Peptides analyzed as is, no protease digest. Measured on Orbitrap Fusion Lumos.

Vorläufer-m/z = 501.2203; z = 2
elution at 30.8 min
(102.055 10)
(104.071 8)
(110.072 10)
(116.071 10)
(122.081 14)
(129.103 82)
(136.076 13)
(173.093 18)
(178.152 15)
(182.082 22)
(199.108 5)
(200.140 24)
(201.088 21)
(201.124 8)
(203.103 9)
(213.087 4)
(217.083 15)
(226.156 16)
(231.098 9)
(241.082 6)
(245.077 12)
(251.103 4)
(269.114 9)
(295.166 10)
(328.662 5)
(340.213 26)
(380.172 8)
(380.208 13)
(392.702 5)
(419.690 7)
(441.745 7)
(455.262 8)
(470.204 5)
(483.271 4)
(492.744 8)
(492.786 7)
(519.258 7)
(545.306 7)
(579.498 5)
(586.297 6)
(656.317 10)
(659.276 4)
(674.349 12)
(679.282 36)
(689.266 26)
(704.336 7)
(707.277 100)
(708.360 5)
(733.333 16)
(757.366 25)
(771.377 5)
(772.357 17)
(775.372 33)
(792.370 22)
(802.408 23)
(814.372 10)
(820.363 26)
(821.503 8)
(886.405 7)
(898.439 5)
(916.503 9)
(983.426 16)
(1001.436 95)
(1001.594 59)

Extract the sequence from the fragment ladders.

The 2+ precursor ion, m/z 501.2203, has neutral mass 1000.426 Da.

From a start of water plus a proton (19.018), the y ions read from the C-terminal end:
y1 182.082: +163.064 = Y
y2 295.166: +113.084 = L/I
y4 519.258: +224.092 = a gap that may be H + S (this step gives no order)
y5 656.317: +137.059 = H
y6 757.366: +101.049 = T
y7 886.405: +129.039 = E
Mass difference, last y ion to MH+: 115.03 = D

The b series is read from the N-terminus and starts from a proton (1.007):
b2 245.077: +244.070 = a gap that may be D + E, or M(+15.99) + P (this step gives no order)
b ion 707.277: +462.200 = unidentified residues
b ion 820.363: +113.086 = L/I
MH+ minus water minus the last b ion: 163.06 = Y

The steps fix DETH[224.092]LY, where a mass stands for residues that they leave open. Each L may be isoleucine.

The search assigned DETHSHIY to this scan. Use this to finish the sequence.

SH accounts for the 224.092 gap (calc. 224.091).
Peptide mass: 1000.425 Da (calculated).

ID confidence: 99%
Annotation:
- imm. E, 102.06
- imm. H, 110.07
- imm. Y, 136.08
- y1, 182.08
- a2, 217.08
- b2, 245.08
- y2, 295.17
- y5^2, 328.66
- y4, 519.26
- y5, 656.32
- a6, 679.28
- b6-H2O, 689.27
- b6, 707.28
- y6, 757.37
- a7, 792.37
- b7, 820.36
- y7, 886.41
- precursor, 1001.44